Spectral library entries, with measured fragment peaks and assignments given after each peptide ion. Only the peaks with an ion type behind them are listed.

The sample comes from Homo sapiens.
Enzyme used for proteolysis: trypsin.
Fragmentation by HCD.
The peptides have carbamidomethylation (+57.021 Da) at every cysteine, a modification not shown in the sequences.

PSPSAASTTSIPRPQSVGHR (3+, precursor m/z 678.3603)
617.332 [999] "y18^3 isotope"
925.490 [965] "y18^2 isotope"
616.996 [788] "y18^3"
924.990 [751] "y18^2"
797.928 [582] "y15^2 isotope"
797.430 [514] "y15^2"
876.462 [491] "y17^2"
762.411 [472] "y14^2 isotope"
761.910 [460] "y14^2"
185.092 [355] "b2"
157.098 [264] "a2"
718.394 [231] "y13^2"
968.501 [224] "y19^2"
667.870 [170] "y12^2"
175.120 [131] "y1"
256.130 [124] "PSA internal"
327.167 [111] "PSAA internal"
238.120 [106] "PSA-H2O internal"
167.082 [80] "b2-H2O"
867.453 [35] "y17-H2O^2"
369.177 [29] "b4"
646.003 [29] "y19^3"
414.203 [27] "PSAAS internal"
1016.533 [27] "y9-NH3"
915.984 [25] "y18-H2O^2"
780.414 [23] "y7"
343.162 [21] "SPSA internal"
422.206 [20] "b5-H2O"
P(correct): 99%